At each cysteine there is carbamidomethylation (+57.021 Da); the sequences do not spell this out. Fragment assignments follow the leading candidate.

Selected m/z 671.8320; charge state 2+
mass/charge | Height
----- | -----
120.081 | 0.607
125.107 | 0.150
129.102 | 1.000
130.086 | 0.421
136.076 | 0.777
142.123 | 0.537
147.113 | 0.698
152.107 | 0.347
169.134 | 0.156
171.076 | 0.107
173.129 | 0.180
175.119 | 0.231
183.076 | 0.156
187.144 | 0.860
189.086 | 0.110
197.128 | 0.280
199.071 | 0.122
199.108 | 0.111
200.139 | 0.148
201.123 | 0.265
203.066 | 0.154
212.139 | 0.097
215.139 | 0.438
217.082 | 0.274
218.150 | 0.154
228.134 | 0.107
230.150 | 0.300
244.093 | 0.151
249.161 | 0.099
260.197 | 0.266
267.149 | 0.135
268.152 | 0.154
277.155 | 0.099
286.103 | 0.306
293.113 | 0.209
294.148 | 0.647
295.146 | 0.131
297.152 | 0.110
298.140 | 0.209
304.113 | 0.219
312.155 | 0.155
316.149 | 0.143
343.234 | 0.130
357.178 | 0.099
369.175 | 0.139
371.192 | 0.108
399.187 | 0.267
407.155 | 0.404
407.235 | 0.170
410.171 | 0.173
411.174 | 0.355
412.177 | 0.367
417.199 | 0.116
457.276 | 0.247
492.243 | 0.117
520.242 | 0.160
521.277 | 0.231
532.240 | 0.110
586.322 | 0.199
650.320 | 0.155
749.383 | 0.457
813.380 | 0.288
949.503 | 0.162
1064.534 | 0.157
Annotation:
129.102,y1-18
187.144,a2
136.076,Y immonium
147.113,y1
294.148,y2
749.383,y6-64
215.139,b2
130.086,y1-17
407.155,internal-YEN
286.103,internal-TDS-18
230.150,y2-64
813.380,y6
197.128,b2-18
399.187,b4-18
457.276,y4-64
521.277,y4
304.113,internal-TDS
298.140,internal-DSL-18
586.322,y5-64
407.235,y3
949.503,y8-64
520.242,internal-LYEN
1064.534,y9-64
650.320,y5
312.155,b3-18
316.149,internal-DSL
343.234,y3-64
417.199,b4
357.178,internal-ENI
Candidate: LTDSLYENIM[Oxidation]K [confident]
PTMs: oxidation on M10 | Chemical formula: C58H95N13O21S | Backbone bonds with an ion: 8 of 10 | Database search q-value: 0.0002 | Neutral mass: 1341.649 Da | Order not shown by the fragments: L1-T2, D3-S4

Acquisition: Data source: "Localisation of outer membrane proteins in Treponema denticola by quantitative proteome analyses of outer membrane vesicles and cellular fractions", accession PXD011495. Organism: Treponema denticola ATCC 35405. Recorded for this sample: strain: ATCC 35405. The proteins underwent trypsin digestion. Measured on Q Exactive.